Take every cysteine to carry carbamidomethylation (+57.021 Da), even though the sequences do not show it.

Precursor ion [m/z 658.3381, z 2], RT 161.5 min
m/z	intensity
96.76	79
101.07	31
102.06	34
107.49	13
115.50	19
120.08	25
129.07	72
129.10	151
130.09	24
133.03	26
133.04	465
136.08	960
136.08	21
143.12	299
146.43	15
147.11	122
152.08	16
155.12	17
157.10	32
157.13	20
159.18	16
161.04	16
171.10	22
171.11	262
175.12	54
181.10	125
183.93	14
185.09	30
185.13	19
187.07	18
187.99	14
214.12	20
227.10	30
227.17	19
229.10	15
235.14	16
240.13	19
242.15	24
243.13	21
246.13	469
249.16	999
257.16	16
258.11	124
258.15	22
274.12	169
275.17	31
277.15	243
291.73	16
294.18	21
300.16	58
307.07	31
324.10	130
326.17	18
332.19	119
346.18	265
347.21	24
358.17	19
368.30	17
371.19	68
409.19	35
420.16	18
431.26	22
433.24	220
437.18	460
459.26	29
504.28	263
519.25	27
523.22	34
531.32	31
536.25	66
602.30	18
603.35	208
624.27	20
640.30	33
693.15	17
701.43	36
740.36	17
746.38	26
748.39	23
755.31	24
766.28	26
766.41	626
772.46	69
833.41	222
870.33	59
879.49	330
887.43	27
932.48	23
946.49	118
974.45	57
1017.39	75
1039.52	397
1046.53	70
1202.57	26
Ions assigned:
- 147.11: y1 +K
- 275.17: y2 +Q
- 332.19: y3 +G
- 433.24: y4 +T
- 504.28: y5 +A
- 603.35: y6 +V
- 766.41: y7 +Y
- 879.49: y8 +I
- 1039.52: y9 +C
- 1202.57: y10 +Y
- 277.15: b2 +LY
- 437.18: b3 +C
- 129.10: y1-H2O
- 130.09: y1-NH3
- 257.16: y2-H2O
- 258.15: y2-NH3
- 748.39: y7-H2O
- 249.16: a2
- 409.19: a3
- 246.13: internal CI-CO
- 274.12: internal CI
- 324.10: internal YC
- 358.17: internal ATGQ
- 536.25: internal CIYV
- 101.07: Q immonium
- 133.04: C(cam) immonium
- 136.08: Y immonium
Proposed sequence: LYCIYVATGQK
Estimated probability: 0.99
Alternative assignments: none close
Modifications: only the fixed ones | Explained intensity: 68% | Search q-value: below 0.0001 | Order not shown by the fragments: none
Further peaks fit a co-eluting peptide: GLEFDMTSCEK, 2+, precursor 658.78. Ions: b2 171.11, b3 300.16, y4 523.22, y5 624.27, y6 755.31, y7 870.33

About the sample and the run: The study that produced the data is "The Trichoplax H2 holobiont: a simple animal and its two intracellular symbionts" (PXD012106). The sample material stems from Trichoplax sp. H2. The sample: material: whole animals. Protease for the digest: trypsin. Instrument: Q Exactive, HCD.